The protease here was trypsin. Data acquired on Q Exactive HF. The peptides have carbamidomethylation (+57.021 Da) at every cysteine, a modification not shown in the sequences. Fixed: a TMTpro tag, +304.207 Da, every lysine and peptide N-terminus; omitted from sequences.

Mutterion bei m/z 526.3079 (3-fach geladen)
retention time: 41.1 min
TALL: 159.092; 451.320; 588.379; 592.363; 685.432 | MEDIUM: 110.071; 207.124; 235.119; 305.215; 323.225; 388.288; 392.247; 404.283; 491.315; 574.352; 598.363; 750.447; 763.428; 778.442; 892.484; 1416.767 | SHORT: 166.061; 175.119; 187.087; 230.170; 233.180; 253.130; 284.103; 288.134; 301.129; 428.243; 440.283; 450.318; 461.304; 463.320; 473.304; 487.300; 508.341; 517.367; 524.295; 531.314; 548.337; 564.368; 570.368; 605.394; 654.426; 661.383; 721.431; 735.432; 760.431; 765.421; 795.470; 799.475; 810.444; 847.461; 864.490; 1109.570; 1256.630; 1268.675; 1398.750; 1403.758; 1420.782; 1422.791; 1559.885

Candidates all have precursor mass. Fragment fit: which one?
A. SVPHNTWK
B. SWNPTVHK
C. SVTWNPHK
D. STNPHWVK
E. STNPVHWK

Answer: C

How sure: 99%
Peak annotations:
588.38,y2
685.43,y3
451.32,y1
592.36,b3
159.09,imm(W)
892.48,b5
110.07,imm(H)
491.32,b2
778.44,b4
574.35,b3-H2O
235.12,internal PH
392.25,b1
305.22,tag ion
750.45,a4
207.12,internal PH-CO
864.49,a5
760.43,b4-H2O
1109.57,b7-NH3
463.32,a2
570.37,y2-H2O
564.37,a3
473.30,b2-H2O
301.13,internal WN
799.48,y4
288.13,internal TW